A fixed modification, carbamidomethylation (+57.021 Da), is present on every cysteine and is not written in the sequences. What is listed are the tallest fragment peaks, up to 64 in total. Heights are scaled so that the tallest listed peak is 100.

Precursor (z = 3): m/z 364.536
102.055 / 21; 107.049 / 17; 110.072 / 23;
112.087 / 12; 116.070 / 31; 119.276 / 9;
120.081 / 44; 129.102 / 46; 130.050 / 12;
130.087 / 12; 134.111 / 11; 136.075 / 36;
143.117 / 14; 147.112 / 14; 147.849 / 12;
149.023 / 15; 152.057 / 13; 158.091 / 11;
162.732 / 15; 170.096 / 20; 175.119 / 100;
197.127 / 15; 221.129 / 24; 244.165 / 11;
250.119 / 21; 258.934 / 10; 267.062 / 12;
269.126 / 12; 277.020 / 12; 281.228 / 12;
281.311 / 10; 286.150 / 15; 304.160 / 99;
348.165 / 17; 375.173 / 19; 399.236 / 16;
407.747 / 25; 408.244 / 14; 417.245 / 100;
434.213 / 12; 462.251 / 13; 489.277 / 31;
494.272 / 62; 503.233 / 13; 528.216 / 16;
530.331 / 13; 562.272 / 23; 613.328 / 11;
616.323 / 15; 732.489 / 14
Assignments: 175.119 = y1 +R | 304.160 = y2 +E | 417.245 = y3 +L | 530.331 = y4 +L | 407.747 = y6 2+ +RQ | 489.277 = y7 2+ +Y | 434.213 = b3 +NYR | 562.272 = b4 +Q | 158.091 = y1-NH3 | 286.150 = y2-H2O | 399.236 = y3-H2O | 250.119 = a2 | 102.055 = immonium E | 112.087 = immonium R-NH3 | 136.075 = immonium Y
Plausible peptides: {"NYRQLLER": 0.99}
PTMs: none
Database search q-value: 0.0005
Taxon: Homo sapiens
Residues whose order the peaks leave open: none

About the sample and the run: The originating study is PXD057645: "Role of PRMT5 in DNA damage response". This sample is of Homo sapiens origin. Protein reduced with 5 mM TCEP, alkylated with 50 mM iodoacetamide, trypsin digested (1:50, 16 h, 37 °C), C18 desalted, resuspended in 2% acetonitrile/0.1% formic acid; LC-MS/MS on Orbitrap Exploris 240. Sample details: treatment: untreated. Protein digestion was performed with trypsin. Peptides were fragmented with HCD and the spectra were recorded on Orbitrap Exploris 240.